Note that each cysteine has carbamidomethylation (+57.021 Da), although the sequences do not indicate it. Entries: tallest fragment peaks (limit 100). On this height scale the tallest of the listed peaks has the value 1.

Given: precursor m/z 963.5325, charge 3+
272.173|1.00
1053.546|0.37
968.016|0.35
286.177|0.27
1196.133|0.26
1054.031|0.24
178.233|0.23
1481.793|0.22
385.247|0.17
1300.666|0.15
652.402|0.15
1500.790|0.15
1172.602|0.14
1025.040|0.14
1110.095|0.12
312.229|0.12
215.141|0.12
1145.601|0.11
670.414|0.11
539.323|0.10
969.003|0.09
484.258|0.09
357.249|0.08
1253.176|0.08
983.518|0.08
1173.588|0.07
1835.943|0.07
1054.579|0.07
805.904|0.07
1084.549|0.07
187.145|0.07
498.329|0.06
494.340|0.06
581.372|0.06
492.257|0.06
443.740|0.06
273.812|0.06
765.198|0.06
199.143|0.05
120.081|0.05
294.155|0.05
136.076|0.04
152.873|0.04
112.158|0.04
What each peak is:
272.173	y2 +PR
484.258	y4 +PD
1481.793	y12
968.016	y16++
1025.040	y17++ +N
1053.546	y18++ +G
1110.095	y19++ +L
1145.601	y20++ +A
1196.133	y21++ +T
215.141	b2 +TL
286.177	b3 +A
385.247	b4 +V
498.329	b5 +I
670.414	b7 +TA
581.372	b6-H2O
652.402	b7-H2O
187.145	a2
357.249	a4
120.081	immonium F
136.076	immonium Y
Plausible peptides:
#1 TLAVITALGNPINEPLFYHILNPDPR: 0.90
Calculated monoisotopic mass: 2887.5596 Da
Share of listed intensity explained: 64%
Backbone bonds with an ion: 12 of 25
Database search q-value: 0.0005
Observed mass: 2887.576 Da
Residues the ladder does not order: T1-L2, P11-E14, P15-N22, P23-D24, P25-R26

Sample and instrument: The protease here was trypsin. Precursors were fragmented using HCD; instrument: Orbitrap Fusion Lumos.